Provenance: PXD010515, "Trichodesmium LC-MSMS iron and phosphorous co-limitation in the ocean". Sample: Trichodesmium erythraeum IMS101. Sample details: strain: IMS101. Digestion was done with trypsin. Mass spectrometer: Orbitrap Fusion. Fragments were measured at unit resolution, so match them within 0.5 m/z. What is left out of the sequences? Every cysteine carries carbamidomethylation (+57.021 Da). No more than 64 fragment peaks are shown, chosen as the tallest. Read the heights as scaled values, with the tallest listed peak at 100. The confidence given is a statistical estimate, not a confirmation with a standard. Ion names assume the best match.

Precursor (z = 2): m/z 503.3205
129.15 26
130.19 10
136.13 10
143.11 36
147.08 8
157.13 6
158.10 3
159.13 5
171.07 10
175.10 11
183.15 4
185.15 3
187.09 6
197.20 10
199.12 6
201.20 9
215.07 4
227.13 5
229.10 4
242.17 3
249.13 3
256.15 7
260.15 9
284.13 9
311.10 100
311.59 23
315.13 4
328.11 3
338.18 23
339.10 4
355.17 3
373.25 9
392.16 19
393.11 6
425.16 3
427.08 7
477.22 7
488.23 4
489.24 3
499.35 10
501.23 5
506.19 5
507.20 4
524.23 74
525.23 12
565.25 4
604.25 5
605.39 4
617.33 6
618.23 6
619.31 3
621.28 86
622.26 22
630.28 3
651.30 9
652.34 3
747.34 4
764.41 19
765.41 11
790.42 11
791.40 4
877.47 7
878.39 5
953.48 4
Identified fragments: 147.08 [y1 +K], 260.15 [y2 +L], 373.25 [y3 +L], 488.23 [y4 +D], 651.30 [y5 +Y], 764.41 [y6 +I], 877.47 [y7 +I], 129.15 [y1-H2O], 747.34 [y6-NH3], 338.18 [b3-NH3], 501.23 [b4-NH3], 136.13 [immonium Y], 652.34 [y5 M+1], 765.41 [y6 M+1], 878.39 [y7 M+1]
Candidate sequences:
#1 KIIYDLLK, fairly high
Mods: none
Calculated monoisotopic mass: 1004.6270 Da
Protein match: Aminotransferase (Tery_0293, Q119Q1)
Taxon: Trichodesmium erythraeum
Observed mass: 1004.626 Da